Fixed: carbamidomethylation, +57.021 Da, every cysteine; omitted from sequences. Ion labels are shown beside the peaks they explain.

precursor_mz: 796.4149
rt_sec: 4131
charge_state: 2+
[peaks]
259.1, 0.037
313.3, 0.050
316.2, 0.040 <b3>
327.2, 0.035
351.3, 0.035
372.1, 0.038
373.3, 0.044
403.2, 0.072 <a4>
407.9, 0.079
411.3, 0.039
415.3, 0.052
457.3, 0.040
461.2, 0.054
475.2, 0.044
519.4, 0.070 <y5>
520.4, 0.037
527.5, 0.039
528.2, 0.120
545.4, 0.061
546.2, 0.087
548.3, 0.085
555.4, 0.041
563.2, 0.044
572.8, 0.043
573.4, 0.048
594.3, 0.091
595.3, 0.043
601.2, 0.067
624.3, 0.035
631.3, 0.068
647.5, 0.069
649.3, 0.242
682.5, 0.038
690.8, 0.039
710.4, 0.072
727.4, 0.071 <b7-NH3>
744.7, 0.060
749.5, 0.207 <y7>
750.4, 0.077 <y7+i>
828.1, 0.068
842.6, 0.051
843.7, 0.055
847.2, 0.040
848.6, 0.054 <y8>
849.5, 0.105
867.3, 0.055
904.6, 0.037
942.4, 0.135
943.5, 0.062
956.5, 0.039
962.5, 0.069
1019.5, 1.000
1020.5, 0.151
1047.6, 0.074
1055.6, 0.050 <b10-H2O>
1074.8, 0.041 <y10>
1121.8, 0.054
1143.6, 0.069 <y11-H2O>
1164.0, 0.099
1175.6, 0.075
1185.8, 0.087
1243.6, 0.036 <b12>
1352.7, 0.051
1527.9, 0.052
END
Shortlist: {"DVTN[+0.9840]SLLVTELGSSR": "65%", "another sequence or form": "35%"}

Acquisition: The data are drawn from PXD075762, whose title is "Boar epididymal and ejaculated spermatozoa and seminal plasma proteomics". The sample was prepared from Sus scrofa domesticus. SDS protein extraction, SDS-PAGE (4-20%) cut into 20 bands, in-gel digestion, C18 zip-tip cleanup; nanoLC (PepMap C18 50 cm, 90 min gradient) on LTQ Orbitrap Velos, positive DDA top-20 CID. Sample conditions: strain: Pietrain; material: epididymal spermatozoa; health: mature fertile; fraction: gel band 16; extract: SDS extraction, SDS-PAGE in-gel tryptic digest. Digestion protease: trypsin. Data were collected with CID fragmentation on LTQ Orbitrap Velos. Fragment m/z values are accurate only to about 0.5.